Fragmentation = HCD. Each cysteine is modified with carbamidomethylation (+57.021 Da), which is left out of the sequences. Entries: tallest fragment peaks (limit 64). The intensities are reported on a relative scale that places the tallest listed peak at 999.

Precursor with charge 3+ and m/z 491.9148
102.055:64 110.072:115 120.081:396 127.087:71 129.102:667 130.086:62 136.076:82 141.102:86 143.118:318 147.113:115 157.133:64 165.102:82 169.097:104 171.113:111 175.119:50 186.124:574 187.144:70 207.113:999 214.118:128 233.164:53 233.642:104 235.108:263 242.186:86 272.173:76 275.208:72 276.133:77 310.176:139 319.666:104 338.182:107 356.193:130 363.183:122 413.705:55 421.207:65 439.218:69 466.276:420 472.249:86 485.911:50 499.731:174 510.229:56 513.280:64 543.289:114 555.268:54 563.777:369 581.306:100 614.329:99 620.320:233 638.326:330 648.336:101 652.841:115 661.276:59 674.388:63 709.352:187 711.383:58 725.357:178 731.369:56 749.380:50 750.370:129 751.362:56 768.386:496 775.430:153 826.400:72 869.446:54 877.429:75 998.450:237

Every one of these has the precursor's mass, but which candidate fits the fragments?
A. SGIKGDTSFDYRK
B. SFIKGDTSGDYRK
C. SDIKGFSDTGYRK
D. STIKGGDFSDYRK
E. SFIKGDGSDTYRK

Option B. Looking at matched b and y ions, we get 4 for A, 17 for B, 6 for C, 4 for D and 11 for E.

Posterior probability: 0.99
Annotated peaks: 147.113 (y1); 466.276 (y3); 233.642 (y3(2+)); 581.306 (y4); 638.326 (y5); 319.666 (y5(2+)); 725.357 (y6); 363.183 (y6(2+)); 826.400 (y7); 413.705 (y7(2+)); 998.450 (y9); 499.731 (y9(2+)); 563.777 (y10(2+)); 620.320 (y11(2+)); 235.108 (b2); 648.336 (b6); 749.380 (b7); 129.102 (y1-H2O); 130.086 (y1-NH3); 555.268 (y10-NH3(2+)); 731.369 (b7-H2O); 207.113 (a2); 485.911 (parent-H2O(3+)); 186.124 (int(KG)); 242.186 (int(IK)); 120.081 (imm. F); 136.076 (imm. Y)